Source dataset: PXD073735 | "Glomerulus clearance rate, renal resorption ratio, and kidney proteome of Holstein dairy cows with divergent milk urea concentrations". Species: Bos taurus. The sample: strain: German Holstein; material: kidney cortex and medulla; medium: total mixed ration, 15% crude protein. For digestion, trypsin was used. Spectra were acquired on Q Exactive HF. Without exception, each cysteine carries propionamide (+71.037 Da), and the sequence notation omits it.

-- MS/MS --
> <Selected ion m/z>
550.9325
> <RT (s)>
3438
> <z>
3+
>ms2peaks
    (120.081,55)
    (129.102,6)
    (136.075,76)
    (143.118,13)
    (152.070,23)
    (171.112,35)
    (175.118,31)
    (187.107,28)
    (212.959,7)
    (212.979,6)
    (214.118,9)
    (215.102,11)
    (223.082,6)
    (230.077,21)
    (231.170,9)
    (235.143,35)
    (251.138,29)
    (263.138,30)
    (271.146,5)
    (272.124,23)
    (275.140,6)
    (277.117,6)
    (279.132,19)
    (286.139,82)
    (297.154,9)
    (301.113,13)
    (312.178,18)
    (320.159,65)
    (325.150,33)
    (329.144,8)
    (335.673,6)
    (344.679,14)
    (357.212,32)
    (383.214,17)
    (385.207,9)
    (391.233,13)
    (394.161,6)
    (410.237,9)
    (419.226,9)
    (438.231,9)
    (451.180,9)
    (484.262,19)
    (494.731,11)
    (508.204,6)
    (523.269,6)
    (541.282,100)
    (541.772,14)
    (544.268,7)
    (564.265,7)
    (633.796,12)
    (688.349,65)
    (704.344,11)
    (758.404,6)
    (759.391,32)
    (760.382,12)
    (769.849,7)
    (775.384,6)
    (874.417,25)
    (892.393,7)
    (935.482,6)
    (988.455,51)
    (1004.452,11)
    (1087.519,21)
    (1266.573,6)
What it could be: none found